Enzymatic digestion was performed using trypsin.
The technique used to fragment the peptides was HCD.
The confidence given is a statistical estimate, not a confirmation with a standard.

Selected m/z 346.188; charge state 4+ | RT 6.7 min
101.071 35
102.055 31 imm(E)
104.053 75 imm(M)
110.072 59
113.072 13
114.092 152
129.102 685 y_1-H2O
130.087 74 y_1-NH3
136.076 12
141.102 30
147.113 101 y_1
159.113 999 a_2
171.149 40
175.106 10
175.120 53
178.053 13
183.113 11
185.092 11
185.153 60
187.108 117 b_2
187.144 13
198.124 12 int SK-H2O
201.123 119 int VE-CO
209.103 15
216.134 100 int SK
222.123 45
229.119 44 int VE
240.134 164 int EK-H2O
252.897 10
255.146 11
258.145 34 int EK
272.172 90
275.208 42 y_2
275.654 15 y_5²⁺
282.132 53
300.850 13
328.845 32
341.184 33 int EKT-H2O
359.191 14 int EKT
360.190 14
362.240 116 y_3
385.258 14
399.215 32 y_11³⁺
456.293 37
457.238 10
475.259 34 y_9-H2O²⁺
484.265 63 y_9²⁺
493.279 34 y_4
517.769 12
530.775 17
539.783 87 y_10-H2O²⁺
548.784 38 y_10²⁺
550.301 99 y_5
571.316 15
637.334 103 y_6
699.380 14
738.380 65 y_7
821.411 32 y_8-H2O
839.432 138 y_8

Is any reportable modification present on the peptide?
No modifications to list.

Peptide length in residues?
13 residues in total.

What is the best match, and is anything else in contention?
1. SVVEKTTSGMSKK - almost certain, 99%
Further peaks fit a co-eluting peptide: KAHQDALPR, charge 3, m/z 345.86; its peaks: y_1 175.12, y_2 272.17, y_3 385.26, y_4 456.29, y_5 571.32, y_6 699.38